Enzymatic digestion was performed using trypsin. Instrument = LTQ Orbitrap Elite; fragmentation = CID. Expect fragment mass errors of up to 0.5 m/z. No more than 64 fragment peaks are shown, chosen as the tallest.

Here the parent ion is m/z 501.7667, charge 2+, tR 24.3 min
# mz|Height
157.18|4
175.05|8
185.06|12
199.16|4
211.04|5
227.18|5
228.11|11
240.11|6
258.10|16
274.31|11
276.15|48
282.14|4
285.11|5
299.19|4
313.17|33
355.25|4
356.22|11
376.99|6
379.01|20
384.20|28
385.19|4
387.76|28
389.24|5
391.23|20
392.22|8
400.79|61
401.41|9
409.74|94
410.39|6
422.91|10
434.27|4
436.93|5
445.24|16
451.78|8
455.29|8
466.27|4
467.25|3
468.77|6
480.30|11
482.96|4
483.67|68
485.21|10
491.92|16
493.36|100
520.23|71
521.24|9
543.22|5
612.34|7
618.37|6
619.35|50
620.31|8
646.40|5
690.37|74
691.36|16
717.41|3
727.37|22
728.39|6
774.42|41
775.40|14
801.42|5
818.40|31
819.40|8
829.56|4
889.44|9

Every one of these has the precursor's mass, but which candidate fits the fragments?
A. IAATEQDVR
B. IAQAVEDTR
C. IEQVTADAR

B, namely IAQAVEDTR. The number of matched b and y ions is 9 for A, 16 for B and 3 for C.

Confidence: confident, 99%
Assignments:
y7^2: 409.74
y6: 690.37
y4: 520.23
y5: 619.35
y2: 276.15
b3: 313.17
y7: 818.40
b4: 384.20
b7: 727.37
y3: 391.23
y6 iso1: 691.36
y8^2: 445.24
y2-H2O: 258.10
b2: 185.06
a4: 356.22
y4 iso1: 521.24
y8: 889.44
y5 iso1: 620.31
y1: 175.05
y7 iso1: 819.40
a5: 455.29
b6: 612.34
b7 iso1: 728.39
a3: 285.11
y7-NH3: 801.42
b4 iso1: 385.19
b5-NH3: 466.27